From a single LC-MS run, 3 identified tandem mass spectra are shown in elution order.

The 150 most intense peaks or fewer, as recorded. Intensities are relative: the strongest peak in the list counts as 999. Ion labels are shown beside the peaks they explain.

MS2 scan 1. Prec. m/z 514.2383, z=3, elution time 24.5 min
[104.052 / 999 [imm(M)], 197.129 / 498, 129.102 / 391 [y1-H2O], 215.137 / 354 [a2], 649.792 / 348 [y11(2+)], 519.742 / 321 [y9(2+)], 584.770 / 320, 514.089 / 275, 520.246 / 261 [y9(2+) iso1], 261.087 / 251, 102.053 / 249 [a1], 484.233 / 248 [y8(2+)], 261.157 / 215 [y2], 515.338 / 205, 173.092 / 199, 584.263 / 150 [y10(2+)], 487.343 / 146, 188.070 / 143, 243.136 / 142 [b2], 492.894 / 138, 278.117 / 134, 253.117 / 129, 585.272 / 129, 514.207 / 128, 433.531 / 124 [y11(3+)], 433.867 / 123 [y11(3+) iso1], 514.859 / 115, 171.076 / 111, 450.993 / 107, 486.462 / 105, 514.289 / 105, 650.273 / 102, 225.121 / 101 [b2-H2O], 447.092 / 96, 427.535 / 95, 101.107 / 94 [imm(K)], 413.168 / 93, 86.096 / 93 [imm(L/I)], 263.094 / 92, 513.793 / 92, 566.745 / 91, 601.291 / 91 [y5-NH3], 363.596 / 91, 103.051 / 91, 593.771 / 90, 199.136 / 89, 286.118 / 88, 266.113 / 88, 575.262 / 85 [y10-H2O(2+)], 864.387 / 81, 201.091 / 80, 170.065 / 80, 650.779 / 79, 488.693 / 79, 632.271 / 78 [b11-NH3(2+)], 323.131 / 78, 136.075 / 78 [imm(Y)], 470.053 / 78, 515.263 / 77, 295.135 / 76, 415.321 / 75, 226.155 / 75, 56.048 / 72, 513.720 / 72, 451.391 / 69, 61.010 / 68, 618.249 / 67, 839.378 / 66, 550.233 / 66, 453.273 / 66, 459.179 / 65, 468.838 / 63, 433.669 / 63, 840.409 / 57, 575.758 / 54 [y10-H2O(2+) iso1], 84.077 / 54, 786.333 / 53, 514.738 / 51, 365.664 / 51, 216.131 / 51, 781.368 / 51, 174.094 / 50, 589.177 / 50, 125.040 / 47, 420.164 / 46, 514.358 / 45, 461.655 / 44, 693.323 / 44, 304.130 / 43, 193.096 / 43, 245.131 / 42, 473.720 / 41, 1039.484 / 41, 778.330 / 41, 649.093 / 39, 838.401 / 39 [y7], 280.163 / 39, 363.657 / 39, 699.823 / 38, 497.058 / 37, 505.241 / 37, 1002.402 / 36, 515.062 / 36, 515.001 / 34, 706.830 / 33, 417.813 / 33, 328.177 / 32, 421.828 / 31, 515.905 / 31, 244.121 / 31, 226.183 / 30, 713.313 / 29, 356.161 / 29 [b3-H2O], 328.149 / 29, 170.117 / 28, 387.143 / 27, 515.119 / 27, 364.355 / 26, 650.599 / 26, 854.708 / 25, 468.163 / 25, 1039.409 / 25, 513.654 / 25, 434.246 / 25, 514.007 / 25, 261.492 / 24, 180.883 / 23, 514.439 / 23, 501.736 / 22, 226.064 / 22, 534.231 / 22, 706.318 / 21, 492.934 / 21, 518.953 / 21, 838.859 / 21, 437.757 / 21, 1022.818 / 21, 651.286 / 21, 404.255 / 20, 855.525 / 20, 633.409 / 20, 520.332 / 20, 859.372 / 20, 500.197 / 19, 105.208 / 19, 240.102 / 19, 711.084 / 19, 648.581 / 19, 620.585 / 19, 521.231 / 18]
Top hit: EIMEAEGYNKDNK
Confidence: very strong
Molecular formula: C64H101N17O25S
Precursor neutral mass: 1539.693 Da

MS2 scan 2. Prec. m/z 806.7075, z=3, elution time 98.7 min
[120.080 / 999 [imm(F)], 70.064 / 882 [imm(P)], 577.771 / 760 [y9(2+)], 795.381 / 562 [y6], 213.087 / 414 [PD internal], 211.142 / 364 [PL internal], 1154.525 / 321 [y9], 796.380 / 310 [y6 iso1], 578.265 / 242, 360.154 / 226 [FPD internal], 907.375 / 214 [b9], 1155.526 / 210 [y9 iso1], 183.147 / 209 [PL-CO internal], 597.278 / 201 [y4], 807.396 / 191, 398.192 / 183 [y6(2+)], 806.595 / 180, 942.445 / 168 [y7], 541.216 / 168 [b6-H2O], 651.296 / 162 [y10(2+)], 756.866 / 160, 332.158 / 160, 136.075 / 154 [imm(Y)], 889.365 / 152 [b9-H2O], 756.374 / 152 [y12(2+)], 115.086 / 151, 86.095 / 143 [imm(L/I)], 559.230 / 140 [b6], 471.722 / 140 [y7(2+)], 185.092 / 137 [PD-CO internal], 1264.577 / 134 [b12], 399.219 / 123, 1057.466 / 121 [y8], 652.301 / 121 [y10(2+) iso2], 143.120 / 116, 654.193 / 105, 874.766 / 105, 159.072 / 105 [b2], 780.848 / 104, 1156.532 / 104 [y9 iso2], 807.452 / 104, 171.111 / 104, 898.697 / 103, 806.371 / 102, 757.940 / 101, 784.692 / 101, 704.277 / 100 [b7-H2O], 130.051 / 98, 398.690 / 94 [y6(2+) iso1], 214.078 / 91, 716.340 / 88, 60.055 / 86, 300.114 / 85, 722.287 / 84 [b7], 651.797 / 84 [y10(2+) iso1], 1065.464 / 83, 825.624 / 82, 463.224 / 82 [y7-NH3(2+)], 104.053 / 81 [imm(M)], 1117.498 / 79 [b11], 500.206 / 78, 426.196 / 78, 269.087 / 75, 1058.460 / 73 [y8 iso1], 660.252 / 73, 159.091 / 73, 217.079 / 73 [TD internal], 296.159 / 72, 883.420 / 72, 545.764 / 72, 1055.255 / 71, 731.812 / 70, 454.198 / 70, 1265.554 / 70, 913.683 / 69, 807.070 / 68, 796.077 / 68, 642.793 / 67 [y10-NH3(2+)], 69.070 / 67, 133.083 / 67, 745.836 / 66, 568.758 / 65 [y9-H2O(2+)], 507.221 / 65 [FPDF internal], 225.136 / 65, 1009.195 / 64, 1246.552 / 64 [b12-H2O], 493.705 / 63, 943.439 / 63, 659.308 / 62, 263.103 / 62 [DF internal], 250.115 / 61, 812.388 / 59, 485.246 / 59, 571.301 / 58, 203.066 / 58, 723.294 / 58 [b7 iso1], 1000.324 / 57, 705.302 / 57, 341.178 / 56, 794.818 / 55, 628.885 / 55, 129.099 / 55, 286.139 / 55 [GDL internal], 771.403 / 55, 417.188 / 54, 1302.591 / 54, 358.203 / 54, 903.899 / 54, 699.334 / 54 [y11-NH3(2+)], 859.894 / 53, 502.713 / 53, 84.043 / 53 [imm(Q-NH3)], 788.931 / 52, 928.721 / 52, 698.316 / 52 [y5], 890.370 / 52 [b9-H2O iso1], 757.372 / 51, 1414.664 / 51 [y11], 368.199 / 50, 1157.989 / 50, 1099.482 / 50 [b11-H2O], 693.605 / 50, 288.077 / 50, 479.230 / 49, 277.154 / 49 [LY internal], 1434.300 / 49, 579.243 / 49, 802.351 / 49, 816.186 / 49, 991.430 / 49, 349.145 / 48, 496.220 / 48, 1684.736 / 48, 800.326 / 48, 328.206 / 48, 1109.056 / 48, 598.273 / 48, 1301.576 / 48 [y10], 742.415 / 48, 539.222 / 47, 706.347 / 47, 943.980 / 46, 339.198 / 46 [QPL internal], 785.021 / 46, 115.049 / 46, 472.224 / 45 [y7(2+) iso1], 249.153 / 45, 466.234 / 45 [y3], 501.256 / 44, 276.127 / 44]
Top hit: GTDGDLYGQPLFPDFPTMQYR
Confidence: strong
Molecular formula: C110H156N26O34S
Precursor neutral mass: 2417.101 Da

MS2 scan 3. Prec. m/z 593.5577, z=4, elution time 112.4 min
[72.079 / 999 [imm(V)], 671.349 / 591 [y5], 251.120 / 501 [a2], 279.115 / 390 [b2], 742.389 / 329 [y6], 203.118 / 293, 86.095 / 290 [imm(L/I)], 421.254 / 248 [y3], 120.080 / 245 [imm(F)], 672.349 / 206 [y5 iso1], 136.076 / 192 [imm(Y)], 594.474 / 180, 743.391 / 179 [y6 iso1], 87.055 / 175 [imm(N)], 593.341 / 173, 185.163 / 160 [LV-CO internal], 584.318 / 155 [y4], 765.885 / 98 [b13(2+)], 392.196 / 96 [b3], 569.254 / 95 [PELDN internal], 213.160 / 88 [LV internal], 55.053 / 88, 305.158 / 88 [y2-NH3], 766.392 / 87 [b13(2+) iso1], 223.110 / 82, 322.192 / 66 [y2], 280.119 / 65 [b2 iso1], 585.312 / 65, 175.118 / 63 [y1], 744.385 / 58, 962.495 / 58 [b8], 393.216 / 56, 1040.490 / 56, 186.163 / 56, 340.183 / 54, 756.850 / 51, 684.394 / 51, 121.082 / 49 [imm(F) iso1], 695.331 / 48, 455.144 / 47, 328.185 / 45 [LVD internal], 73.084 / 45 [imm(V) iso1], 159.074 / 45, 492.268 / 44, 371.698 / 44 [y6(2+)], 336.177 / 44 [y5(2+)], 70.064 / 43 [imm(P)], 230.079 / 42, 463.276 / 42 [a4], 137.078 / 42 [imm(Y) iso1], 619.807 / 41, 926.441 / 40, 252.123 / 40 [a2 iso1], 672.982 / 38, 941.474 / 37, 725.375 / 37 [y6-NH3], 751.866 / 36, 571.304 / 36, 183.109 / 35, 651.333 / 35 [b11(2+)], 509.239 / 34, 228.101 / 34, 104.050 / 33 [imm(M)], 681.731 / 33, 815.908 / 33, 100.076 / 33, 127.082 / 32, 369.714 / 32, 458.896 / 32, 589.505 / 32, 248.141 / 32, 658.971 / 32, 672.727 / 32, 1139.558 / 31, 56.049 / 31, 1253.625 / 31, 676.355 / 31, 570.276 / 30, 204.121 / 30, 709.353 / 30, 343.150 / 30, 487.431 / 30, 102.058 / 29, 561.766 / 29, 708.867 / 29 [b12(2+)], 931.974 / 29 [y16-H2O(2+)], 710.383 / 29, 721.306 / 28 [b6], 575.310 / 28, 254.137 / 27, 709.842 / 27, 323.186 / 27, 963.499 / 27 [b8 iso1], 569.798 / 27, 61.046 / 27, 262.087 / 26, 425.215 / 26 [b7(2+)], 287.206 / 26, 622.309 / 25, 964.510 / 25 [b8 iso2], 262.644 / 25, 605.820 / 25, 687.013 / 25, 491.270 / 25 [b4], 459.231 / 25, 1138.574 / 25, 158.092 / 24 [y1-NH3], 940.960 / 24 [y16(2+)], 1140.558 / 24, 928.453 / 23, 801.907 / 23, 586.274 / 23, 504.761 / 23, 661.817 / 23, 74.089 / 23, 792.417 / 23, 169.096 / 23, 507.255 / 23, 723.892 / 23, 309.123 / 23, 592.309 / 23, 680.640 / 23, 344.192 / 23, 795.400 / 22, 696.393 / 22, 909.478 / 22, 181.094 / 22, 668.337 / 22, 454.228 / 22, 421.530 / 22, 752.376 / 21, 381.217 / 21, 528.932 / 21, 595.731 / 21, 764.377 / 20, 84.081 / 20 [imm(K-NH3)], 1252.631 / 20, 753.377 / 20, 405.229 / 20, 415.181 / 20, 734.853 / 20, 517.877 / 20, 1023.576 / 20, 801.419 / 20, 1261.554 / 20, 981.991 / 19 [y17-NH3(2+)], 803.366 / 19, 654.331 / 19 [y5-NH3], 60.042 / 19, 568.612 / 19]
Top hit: FMLVDDKLPELDNVASYVFR
Confidence: very strong
Molecular formula: C109H167N25O32S
Precursor neutral mass: 2370.202 Da

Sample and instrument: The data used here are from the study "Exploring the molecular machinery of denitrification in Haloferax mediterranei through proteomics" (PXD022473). Species sampled: Haloferax mediterranei ATCC 33500. Conditions of this sample: strain: R-4 (ATCC 33500); material: membrane fraction (detergent micelles); genotype: wild type; treatment: anaerobic with 50 mM nitrate (denitrifying); time: 6 days anaerobic incubation; medium: 20% salt water with 0.5% yeast extract; extract: Triton X-100 solubilised membrane proteins; method: reversed-phase peptide LC, positive ESI QTOF, Auto MS/MS. Enzymatic digestion was performed using trypsin. Peptide fragmentation: CID.